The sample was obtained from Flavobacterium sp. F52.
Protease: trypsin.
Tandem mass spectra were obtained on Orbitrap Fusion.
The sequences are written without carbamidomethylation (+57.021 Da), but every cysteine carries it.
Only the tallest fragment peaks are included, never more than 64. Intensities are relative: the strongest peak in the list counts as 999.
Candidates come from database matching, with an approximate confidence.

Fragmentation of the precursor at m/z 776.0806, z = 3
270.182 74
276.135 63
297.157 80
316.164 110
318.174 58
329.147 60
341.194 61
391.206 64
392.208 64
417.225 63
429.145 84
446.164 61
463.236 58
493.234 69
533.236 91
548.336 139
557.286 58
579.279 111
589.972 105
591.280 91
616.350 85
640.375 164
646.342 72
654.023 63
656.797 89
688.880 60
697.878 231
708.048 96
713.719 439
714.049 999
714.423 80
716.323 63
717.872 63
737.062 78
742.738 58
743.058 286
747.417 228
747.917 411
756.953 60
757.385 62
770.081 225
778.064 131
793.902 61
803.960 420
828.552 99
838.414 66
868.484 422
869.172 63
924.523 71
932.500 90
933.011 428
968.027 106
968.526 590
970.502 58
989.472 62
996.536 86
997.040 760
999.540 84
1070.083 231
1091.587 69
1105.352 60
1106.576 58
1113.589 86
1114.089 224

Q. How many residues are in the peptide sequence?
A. Number of residues: 21.

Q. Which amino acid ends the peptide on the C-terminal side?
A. Lysine (K).

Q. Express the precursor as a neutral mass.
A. Applying (m/z − 1.00728) × 3 yields 2325.220 Da.

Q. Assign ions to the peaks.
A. internal-FGA (276.14); b3-H2O (316.16); internal-VDN (329.15); b6 (591.28); y11++ (640.38); y12-H2O++ (688.88); y12++ (697.88); y19+++ (714.05); y20+++ (743.06); y13++ (747.42); y13++ M+1 (747.92); parent-H2O+++ (770.08); y14++ (803.96); y7 (828.55); y15++ (868.48); y16++ (933.01); y17++ (968.53); y18++ (997.04); y20++ (1114.09)

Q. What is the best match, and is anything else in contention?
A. VSFGAEQ[Deamidated]IVDNAHEIIQTLIK [98%]